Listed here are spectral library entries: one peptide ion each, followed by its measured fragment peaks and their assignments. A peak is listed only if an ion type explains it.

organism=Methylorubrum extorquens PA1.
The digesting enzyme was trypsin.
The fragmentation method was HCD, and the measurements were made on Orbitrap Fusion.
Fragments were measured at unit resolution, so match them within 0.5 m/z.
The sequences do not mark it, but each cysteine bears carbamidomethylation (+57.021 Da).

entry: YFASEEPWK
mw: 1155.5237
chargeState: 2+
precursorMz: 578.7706
mz_array: [120.16,147.20,283.21,311.19,382.22,430.30,431.36,569.67,688.45,775.47,846.44,847.51,993.65]
intensity_array: [28,10,100,26,12,36,10,19,12,16,52,10,10]
label: ["imm(F)","y1","a2","b2","b3","y3","y3 isotope","p-H2O 2+","y5","y6","y7","y7 isotope","y8"]
Confidence: 0.99

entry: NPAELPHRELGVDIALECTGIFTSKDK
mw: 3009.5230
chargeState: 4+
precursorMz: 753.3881
mz_array: [129.23,212.15,477.20,578.39,608.22,643.49,725.25,735.43,807.21,829.81,867.40,910.47,934.11,1156.62]
intensity_array: [49,35,37,35,65,51,93,52,91,100,75,89,63,45]
label: ["y1-H2O","b2","y4","y5","b11 2+","y11 2+","y6 or b20 3+","y13 2+","b15 2+","y22 3+","y23 3+","y24 3+","y25 3+","y10"]
Confidence: 0.99

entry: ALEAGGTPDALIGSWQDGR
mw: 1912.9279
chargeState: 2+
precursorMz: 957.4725
mz_array: [157.21,185.12,232.13,385.27,424.15,442.31,582.38,600.26,658.12,661.45,792.09,805.38,806.31,918.55,919.53,948.93,1102.67,1217.70,1314.64,1315.53]
intensity_array: [33,42,25,17,18,15,50,15,40,22,24,91,19,42,13,32,24,21,100,23]
label: ["a2","b2","y2","b4","b5-H2O","b5","b7-H2O","b7","y12 2+","y5","y16-H2O 2+","y7","y7 isotope","y8","y8 isotope","p-H2O 2+","y10","y11","y12","y12 isotope"]
Confidence: 0.99

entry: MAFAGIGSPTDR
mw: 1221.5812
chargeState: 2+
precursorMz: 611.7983
mz_array: [120.18,175.08,203.07,290.08,350.10,351.05,393.24,402.15,421.09,450.19,460.31,471.30,478.14,488.35,546.35,563.37,575.32,614.45,632.34,633.27,745.43,802.41,803.43,873.56,874.44,1020.57]
intensity_array: [27,40,34,5,45,5,9,12,6,5,6,6,10,22,5,5,15,6,100,14,13,77,18,32,16,11]
label: ["imm(F)","a2 or y1","b2","y2","b3","b3 isotope","a4","y8 2+","b4","a5","b5-H2O","y4-NH3","b5","y4","y11 2+","a6","y5","y6-H2O","y6","y6 isotope","y7","y8","y8 isotope","y9","y9 isotope","y10"]
Confidence: 0.99